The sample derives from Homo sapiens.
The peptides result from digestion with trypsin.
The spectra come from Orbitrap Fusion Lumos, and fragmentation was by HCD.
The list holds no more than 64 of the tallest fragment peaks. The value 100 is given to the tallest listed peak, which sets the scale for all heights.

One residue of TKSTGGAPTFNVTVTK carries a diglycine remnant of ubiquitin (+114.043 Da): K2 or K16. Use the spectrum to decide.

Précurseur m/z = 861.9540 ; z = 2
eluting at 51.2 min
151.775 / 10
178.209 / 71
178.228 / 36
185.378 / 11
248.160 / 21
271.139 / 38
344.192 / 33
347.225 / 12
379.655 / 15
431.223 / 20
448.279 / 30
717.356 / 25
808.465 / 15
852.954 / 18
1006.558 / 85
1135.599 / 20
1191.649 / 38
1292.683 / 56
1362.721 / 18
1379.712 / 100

Modified at K2: TK[GG]STGGAPTFNVTVTK. The signal assigned to y9+ at 1006.558, y13+ at 1292.683 and y14+ at 1379.712 is compatible with K2 and not with K16.

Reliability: 0.99
Peak identities: 248.160 [y2+]; 344.192 [b2+]; 347.225 [y3+]; 431.223 [b3+]; 448.279 [y4+]; 717.356 [b7+]; 808.465 [y7+]; 852.954 [parent-H2O++]; 1006.558 [y9+]; 1191.649 [y12+]; 1292.683 [y13+]; 1379.712 [y14+]